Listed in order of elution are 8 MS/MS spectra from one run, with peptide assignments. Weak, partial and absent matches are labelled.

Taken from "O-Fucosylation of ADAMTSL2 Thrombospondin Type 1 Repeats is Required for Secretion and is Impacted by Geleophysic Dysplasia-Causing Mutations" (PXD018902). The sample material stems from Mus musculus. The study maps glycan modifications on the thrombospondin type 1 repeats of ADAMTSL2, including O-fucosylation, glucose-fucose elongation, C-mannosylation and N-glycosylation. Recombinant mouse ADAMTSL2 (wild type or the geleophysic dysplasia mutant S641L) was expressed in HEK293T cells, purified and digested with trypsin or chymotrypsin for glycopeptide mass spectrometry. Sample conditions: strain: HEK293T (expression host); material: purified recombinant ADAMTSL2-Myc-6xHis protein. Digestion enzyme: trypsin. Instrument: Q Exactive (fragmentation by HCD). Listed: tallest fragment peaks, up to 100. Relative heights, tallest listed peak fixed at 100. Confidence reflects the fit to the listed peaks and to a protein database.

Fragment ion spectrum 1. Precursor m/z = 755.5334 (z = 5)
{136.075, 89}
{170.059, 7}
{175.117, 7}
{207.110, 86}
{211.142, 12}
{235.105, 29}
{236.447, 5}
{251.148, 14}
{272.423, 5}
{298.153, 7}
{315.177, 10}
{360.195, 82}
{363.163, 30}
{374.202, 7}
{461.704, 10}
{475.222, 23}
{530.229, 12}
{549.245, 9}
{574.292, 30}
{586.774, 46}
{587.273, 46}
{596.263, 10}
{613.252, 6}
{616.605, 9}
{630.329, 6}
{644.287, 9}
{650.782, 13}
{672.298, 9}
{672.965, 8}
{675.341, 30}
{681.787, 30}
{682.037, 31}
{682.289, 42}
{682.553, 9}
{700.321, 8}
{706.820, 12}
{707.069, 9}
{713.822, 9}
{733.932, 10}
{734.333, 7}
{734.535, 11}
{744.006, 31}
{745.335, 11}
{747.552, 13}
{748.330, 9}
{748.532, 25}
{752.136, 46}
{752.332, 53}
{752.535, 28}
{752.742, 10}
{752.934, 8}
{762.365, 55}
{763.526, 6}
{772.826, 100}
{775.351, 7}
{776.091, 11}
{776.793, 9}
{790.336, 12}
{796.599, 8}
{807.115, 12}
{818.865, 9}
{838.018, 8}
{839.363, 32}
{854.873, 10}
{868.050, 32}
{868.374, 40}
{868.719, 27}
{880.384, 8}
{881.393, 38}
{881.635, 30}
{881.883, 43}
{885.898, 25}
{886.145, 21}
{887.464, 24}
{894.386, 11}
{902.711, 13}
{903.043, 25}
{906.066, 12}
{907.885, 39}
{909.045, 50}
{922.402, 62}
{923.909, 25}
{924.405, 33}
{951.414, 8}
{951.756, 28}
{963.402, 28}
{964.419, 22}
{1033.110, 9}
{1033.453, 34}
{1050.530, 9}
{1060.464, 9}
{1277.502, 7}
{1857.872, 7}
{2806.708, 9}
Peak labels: 772.826: y13^2, 136.075: Imm-Y, 207.110: a2, 360.195: y3, 922.402: y8, 762.365: y7, 752.332: parent-17^5 isotope, 587.273: y15^3, 752.136: parent-17^5, 586.774: y10^2, 907.885: b14^2, 924.405: y16^2 isotope, 839.363: b13^2, 868.050: b21^3, 744.006: b18^3, 574.292: y5, 675.341: y6, 363.163: b3, 235.105: b2, 752.535: parent-17^5 2nd isotope, 951.756: b23^3 isotope, 923.909: y16^2, 887.464: b7, 475.222: y4, 964.419: b15^2, 251.148: internal-HI, 650.782: b10^2, 530.229: y9^2, 211.142: internal-PL, 745.335: y7-17, 315.177: internal-WK, 461.704: y8^2, 752.742: parent-17^5 3rd isotope, 1050.530: b8, 549.245: b4, 672.298: b16^3, 644.287: y11^2, 1033.110: y26^3, 951.414: b23^3, 880.384: y15^2, 175.117: y1, 374.202: internal-PLY
Matches:
1) AYQWKPLYPDDYVHISSKPC[+57.0215]DLHC[+57.0215]STVDGQR and a calcium ion in place of two protons (+37.947 Da), position not fixed by the fragments: 0.90

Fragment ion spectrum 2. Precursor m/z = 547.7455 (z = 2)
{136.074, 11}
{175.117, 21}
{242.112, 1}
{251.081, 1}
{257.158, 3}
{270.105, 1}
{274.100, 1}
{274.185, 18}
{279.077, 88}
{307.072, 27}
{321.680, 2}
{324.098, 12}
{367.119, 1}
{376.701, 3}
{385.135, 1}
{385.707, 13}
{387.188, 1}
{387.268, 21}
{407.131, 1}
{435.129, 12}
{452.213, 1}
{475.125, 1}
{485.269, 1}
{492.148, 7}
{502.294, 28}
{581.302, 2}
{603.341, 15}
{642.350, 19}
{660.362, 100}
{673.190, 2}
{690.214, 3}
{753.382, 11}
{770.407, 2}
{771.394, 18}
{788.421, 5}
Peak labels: 660.362: y6, 279.077: a2, 502.294: y4, 307.072: b2, 175.117: y1, 387.268: y3, 642.350: y6-18, 771.394: y7-17, 274.185: y2, 603.341: y5, 385.707: y7-18^2, 435.129: b3, 136.074: Imm-Y, 492.148: b4, 788.421: y7, 257.158: y2-17, 690.214: b6-18, 770.407: y7-18, 321.680: y6-18^2, 407.131: a3, 475.125: b4-17, 274.100: internal-GTD, 485.269: y4-17
Matches:
1) C[+39.9949]YQGTDIVR: 0.75
2) something else: 0.25

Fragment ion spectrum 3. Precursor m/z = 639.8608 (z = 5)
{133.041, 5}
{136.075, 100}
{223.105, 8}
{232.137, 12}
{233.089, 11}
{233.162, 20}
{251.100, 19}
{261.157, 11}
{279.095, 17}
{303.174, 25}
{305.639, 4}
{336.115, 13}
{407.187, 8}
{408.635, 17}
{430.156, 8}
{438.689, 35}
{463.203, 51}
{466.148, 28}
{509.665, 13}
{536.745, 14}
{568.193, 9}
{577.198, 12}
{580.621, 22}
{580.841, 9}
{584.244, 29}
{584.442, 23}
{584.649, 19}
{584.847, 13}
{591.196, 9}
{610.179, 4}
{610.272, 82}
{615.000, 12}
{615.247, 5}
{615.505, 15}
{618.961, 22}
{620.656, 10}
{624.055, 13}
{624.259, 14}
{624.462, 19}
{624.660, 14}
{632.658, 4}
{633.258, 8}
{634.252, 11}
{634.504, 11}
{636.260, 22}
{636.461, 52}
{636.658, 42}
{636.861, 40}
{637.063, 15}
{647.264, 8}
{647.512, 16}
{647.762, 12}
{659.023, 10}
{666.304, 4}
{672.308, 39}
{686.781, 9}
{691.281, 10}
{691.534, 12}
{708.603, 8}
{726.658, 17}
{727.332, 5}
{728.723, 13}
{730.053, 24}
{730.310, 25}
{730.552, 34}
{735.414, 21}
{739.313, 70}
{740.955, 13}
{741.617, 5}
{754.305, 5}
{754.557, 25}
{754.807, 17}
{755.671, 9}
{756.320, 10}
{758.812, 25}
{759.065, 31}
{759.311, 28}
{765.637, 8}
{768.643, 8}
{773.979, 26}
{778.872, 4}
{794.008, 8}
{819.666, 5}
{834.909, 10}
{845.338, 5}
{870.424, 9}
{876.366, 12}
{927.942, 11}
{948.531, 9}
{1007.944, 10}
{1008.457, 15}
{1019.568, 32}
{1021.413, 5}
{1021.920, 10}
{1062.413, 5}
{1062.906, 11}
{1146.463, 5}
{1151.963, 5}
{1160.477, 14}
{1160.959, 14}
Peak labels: 136.075: Imm-Y, 610.272: y5, 739.313: y6, 636.461: parent-17^5, 463.203: y4, 636.658: parent-17^5 isotope, 636.861: parent-17^5 2nd isotope, 672.308: y17^3, 438.689: y7^2, 584.244: y25^5, 303.174: y3, 584.442: y25^5 isotope, 618.961: y16^3, 580.621: y15^3, 636.260: parent-18^5, 251.100: a2, 279.095: b2, 726.658: y18^3, 637.063: parent-17^5 3rd isotope, 536.745: y9^2, 336.115: b3, 232.137: y2, 876.366: y7, 927.942: y16^2, 1062.906: b18^2 isotope, 1007.944: y17^2, 834.909: y14^2, 870.424: y15^2, 755.671: y19^3, 794.008: y20^3, 1062.413: b18^2, 819.666: b21^3, 133.041: Imm-C(cam), 1151.963: b20-17^2, 305.639: y5^2
Matches:
1) YDGVEVDDSYC[+57.0215]DALTRPEPVHEFC[+57.0215]AGR with a calcium ion in place of two protons (+37.947 Da) (unlocalised): 0.90

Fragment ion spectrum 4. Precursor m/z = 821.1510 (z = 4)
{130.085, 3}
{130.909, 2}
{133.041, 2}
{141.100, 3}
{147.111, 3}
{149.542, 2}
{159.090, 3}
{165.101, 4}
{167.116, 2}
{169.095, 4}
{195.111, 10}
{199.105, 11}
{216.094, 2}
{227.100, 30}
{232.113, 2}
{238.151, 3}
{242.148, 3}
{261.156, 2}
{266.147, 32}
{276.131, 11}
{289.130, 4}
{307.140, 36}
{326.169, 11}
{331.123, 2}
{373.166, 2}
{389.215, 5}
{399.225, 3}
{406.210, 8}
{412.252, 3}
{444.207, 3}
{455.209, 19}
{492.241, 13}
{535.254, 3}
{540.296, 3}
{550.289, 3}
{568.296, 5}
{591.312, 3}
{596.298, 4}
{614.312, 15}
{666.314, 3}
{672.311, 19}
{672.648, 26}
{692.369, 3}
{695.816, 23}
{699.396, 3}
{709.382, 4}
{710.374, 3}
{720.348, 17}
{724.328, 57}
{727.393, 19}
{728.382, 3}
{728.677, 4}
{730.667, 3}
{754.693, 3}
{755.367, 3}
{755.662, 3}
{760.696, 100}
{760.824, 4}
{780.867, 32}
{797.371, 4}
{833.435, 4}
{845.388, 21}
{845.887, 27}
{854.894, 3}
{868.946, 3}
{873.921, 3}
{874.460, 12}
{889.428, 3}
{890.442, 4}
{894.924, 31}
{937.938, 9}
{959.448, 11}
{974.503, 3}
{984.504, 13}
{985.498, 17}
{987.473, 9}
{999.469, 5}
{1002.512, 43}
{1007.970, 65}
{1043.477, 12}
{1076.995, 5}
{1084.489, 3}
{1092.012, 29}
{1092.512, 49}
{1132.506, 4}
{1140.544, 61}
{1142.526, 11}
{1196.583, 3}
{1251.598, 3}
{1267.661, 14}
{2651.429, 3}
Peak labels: 760.696: y21^3, 1007.970: y18^2, 1140.544: y21^2, 724.328: y13^2, 1092.512: y20^2 isotope, 1002.512: b9, 307.140: y2, 266.147: internal-PPA, 780.867: y14^2, 894.924: y16^2, 227.100: internal-PE, 1092.012: y20^2, 845.887: y15^2 isotope, 672.648: y18^3 isotope, 695.816: y12^2, 845.388: y15^2, 672.311: y18^3, 455.209: internal-PEVE, 727.393: b7, 985.498: b9-17, 614.312: b6, 1267.661: b12, 492.241: internal-PPAPE, 984.504: b9-18, 874.460: b8, 1043.477: y19^2, 276.131: internal-FQ, 199.105: internal-PE-28, 959.448: y17^2, 326.169: internal-PEV, 195.111: internal-PP, 406.210: y3, 389.215: internal-QLF, 999.469: y18-17^2, 568.296: internal-PEVEL, 709.382: b7-18, 596.298: b6-18, 289.130: y2-18, 169.095: internal-PA, 699.396: a7, 130.085: y1-17, 242.148: internal-QL, 141.100: internal-PA-28, 147.111: y1, 710.374: b7-17, 444.207: internal-LN[+0.9840]SQ, 399.225: b4, 535.254: y4, 591.312: internal-PPAPEV, 133.041: Imm-C(cam), 373.166: internal-GLN[+0.9840]S, 331.123: internal-N[+0.9840]SQ, 167.116: internal-PP-28, 261.156: internal-LF
Matches:
1) LGLN[+0.9840]SQLFQPPAPEVELGPSRGQESNEVC[+57.0215]K: 0.85
2) LGLNSQ[+0.9840]LFQPPAPEVELGPSRGQESNEVC[+57.0215]K: 0.05
The doubt is over which residue is modified.

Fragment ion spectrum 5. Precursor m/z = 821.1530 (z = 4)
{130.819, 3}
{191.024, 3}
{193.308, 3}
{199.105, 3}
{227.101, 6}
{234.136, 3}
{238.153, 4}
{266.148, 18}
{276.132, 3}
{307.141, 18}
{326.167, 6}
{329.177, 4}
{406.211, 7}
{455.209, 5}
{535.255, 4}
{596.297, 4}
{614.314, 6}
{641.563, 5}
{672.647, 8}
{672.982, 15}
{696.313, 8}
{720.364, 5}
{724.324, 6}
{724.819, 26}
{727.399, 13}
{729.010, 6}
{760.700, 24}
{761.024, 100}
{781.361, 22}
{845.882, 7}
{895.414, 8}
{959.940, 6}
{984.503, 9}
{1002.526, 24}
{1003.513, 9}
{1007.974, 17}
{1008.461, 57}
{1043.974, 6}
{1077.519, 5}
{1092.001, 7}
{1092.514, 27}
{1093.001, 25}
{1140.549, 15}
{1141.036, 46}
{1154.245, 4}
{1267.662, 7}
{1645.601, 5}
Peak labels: 761.024: y21^3, 1008.461: y18^2, 1141.036: y21^2, 1092.514: y20^2, 724.819: y13^2, 781.361: y14^2, 307.141: y2, 266.148: internal-PPA, 672.982: y18^3 isotope, 984.503: b9-17, 895.414: y16^2, 696.313: y12^2, 672.647: y18^3, 406.211: y3, 845.882: y15^2, 227.101: internal-PE, 1043.974: y19^2, 326.167: internal-PEV, 959.940: y17^2, 455.209: internal-PEVE, 535.255: y4, 329.177: internal-SQL, 596.297: b6-17, 276.132: internal-FQ, 199.105: internal-PE-28
Matches:
1) LGLNSQLFQPPAPEVELGPSRGQESN[+0.9840]EVC[+57.0215]K: 0.70
2) LGLNSQLFQPPAPEVELGPSRGQ[+0.9840]ESNEVC[+57.0215]K: 0.15
The doubt is over which residue is modified.

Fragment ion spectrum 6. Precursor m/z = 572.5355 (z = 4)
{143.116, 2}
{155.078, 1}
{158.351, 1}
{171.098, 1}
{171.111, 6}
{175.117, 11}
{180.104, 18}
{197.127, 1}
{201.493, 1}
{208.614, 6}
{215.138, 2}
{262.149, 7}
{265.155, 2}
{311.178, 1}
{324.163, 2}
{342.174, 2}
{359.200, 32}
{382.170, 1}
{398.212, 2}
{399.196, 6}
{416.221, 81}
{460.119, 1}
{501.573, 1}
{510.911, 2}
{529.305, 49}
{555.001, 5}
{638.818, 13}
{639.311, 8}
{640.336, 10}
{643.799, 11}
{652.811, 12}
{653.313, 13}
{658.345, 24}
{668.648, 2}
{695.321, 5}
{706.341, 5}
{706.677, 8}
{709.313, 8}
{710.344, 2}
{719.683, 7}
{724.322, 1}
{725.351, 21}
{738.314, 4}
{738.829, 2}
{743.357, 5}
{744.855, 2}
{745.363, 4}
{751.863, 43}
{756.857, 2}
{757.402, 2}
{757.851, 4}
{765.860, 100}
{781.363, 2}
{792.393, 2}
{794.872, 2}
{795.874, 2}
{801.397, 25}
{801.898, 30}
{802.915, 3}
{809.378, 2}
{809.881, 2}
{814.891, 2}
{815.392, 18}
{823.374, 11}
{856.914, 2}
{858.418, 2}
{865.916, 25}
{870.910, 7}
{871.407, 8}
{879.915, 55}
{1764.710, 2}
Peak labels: no assignments
Matches: unknown

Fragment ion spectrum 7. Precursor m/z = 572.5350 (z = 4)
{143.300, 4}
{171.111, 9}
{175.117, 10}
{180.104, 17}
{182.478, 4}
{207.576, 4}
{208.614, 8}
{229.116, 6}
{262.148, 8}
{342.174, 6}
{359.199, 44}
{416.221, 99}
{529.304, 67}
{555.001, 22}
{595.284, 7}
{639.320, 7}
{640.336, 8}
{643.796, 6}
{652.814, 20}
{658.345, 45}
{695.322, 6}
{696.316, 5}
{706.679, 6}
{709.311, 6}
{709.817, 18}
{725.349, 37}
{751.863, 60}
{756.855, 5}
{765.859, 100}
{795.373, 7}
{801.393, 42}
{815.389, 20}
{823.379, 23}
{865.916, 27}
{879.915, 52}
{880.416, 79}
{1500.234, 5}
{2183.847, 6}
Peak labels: 416.221: y4, 529.304: y5, 359.199: y3, 180.104: y3^2, 175.117: y1, 171.111: b2, 208.614: y4^2, 262.148: y2, 795.373: y7, 595.284: y11^2, 342.174: y3-17
Matches:
1) LGLNSQLFQPPAPEVELGPSR plus a potassium ion in place of a proton (+37.956 Da), site not determined: 0.40
2) something else: 0.60

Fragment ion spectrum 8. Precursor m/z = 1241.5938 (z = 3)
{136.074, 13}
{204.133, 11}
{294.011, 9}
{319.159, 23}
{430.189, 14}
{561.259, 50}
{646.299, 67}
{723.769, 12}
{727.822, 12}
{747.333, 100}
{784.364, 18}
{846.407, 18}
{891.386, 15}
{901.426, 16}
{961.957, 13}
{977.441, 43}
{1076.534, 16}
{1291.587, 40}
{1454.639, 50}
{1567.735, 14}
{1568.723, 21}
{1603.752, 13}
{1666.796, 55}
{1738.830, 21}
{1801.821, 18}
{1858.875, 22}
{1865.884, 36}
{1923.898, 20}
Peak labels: 747.333: y6, 646.299: b11^2, 1666.796: b14, 561.259: y5, 1454.639: b12, 977.441: y8, 1291.587: b11, 1865.884: b16, 319.159: y3, 784.364: b13^2, 846.407: y7, 891.386: b7, 430.189: y4-17, 1567.735: b13, 961.957: b17^2, 1603.752: y29-17^2, 136.074: Imm-Y, 727.822: b12^2, 204.133: y2
Matches:
1) RPMDVYETGIEYIVAQGPTNQGLNVMVWNQN[+0.9840]GK: 0.90